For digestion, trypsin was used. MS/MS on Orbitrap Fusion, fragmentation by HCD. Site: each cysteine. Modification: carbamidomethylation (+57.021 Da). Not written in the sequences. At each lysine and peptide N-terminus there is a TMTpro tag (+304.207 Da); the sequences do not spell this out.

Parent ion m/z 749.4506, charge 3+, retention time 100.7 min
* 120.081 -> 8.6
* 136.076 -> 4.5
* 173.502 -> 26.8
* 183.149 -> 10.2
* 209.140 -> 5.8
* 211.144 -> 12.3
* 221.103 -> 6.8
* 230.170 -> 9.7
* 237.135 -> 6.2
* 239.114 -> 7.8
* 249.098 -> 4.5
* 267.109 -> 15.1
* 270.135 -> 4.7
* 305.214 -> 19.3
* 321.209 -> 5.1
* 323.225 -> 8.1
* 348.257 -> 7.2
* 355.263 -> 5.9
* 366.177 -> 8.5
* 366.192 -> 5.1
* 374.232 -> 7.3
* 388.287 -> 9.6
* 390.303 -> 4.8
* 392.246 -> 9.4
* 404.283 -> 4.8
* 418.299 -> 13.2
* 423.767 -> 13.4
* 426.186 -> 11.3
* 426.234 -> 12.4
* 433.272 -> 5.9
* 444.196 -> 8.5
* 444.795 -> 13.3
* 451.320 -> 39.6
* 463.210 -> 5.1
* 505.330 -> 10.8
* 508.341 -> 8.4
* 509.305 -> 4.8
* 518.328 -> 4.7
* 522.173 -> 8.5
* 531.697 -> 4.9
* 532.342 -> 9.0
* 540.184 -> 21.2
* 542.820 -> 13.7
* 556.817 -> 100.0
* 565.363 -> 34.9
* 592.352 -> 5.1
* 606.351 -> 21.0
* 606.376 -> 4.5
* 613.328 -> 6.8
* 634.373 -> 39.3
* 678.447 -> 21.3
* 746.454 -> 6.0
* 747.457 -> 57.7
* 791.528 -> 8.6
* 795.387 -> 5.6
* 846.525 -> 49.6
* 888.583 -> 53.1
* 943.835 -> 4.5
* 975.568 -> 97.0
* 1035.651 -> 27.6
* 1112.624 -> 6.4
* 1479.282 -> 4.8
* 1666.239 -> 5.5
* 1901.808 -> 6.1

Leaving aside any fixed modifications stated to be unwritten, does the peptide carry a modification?
No, nothing to report.

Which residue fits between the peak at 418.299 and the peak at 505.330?
The separation is 87.031, consistent with serine (S) at residue mass 87.032.

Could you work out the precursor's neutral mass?
Evaluating 3 × (m/z − 1.00728) gives 2245.330 Da.

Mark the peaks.
ion	m/z
y1	451.320
y2	565.363
y3	678.447
y4	791.528
y5	888.583
y5(2+)	444.795
y6	1035.651
y6(2+)	518.328
b1	418.299
b2	505.330
b3	634.373
b4	747.457
b5	846.525
b6	975.568
b7	1112.624
b7(2+)	556.817
b8(2+)	606.351
a1	390.303
a3	606.376
internal PL-CO	183.149
internal HV-CO	209.140
internal PL	211.144
internal HV	237.135
internal EH-CO	239.114
internal EH-H2O	249.098
internal EH	267.109
internal VEH	366.177
imm F	120.081
tag ion	305.214

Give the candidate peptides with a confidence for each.
LSELVEHVFPLLNK (99%)

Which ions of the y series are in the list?
y1, y2, y3, y4, y5 and y6.

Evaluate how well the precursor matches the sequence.
Referenced to the computed m/z of 749.4517, the error is -1.4 ppm.

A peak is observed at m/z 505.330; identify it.
m/z 505.330 is labelled b2, which refers to the first 2 residues (LS), charge 1+.

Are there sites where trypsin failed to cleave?
Count: 0.